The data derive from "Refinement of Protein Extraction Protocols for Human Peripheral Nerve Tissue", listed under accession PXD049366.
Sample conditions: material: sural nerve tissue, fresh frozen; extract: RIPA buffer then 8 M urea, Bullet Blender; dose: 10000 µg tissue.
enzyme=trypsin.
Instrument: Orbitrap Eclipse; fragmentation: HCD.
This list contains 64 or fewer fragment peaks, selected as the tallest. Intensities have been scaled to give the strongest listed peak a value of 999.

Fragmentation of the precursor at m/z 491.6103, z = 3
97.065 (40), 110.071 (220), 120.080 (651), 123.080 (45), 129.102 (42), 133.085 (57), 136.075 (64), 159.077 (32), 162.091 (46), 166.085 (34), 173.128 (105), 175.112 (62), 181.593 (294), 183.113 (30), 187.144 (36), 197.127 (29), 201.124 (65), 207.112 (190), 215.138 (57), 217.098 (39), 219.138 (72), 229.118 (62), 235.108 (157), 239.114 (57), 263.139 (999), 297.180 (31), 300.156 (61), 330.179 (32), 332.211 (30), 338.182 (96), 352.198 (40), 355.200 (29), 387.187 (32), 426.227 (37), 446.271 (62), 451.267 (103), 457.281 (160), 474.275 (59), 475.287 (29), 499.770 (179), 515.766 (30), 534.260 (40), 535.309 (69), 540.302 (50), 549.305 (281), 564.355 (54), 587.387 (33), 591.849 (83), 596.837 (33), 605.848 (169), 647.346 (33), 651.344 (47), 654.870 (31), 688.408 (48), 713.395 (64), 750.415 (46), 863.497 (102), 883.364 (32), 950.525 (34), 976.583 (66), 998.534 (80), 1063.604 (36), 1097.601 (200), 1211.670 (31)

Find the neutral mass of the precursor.
In daltons, 1471.809, from (m/z − 1.00728) × 3.

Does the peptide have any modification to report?
None to report.

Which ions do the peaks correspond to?
y1 +F (166.085), y2 +P (263.139), y4 +VL (475.287), y6 +TH (713.395), b2 +FS (235.108), b5 +LDA (534.260), b6 +L (647.346), b9 +ITH (998.534), b9²⁺ (499.770), b10 +V (1097.601), b10²⁺ (549.305), b11²⁺ +L (605.848), y4-H2O (457.281), b2-H2O (217.098), b3-H2O (330.179), b10-H2O²⁺ (540.302), b11-H2O²⁺ (596.837), a2 (207.112), int SL-CO (173.128), int SL-H2O (183.113), int IT-CO (187.144), int IT-H2O (197.127), int SL (201.124), int IT (215.138), int LD (229.118), int TH (239.114), int LDA (300.156), int THV (338.182), int ITH (352.198), int SLDA (387.187), int ITHV (451.267), immonium H (110.071), immonium F (120.080)

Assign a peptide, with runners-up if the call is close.
FSLDALITHVLPF (99%)

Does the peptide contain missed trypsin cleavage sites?
None were missed.

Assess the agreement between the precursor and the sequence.
The deviation from the calculated m/z of 491.6098 is +1.1 ppm.

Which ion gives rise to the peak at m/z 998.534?
m/z 998.534 is due to b9, that is, the first 9 residues (FSLDALITH), charge 1+.

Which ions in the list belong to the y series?
y1, y2, y4 and y6.